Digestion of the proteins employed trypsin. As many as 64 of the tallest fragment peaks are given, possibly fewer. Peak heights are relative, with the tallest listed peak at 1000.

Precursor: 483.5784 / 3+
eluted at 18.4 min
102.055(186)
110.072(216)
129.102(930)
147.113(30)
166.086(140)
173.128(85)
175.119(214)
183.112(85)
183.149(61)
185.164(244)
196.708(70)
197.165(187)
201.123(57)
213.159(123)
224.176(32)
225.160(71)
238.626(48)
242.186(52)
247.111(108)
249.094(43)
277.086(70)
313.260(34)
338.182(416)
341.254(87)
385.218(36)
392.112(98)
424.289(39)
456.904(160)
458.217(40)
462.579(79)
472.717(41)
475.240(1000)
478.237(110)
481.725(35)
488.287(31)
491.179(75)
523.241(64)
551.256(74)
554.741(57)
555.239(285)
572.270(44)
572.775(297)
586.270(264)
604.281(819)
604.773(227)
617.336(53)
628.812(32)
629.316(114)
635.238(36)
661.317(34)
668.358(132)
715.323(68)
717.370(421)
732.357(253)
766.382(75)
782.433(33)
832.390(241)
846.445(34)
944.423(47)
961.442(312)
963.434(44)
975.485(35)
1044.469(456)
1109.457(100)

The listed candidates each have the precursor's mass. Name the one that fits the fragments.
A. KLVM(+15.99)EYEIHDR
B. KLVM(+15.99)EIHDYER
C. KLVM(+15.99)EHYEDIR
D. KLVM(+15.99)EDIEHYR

D - KLVM(+15.99)EDIEHYR. Matched ions (b and y): 9 for A, 9 for B, 9 for C and 13 for D.

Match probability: 0.99
Marked peaks:
y1	175.119
y2	338.182
y3	475.240
y4	604.281
y5	717.370
y6	832.390
y7	961.442
y8^2	554.741
b2	242.186
b3	341.254
b4	488.287
b5	617.336
b6	732.357
y3-NH3	458.217
y4-H2O	586.270
y7-NH3	944.423
y7-NH3^2	472.717
y8-CH4SO	1044.469
b2-H2O	224.176
b2-NH3	225.160
b4-CH4SO	424.289
b6-CH4SO	668.358
b6-NH3	715.323
b10-H2O^2	628.812
a3	313.260
internal LV-CO	185.164
internal LV	213.159
internal VM(+15.99)	247.111
internal M(+15.99)E	277.086
internal M(+15.99)ED	392.112
internal VM(+15.99)ED	491.179
E immonium	102.055
H immonium	110.072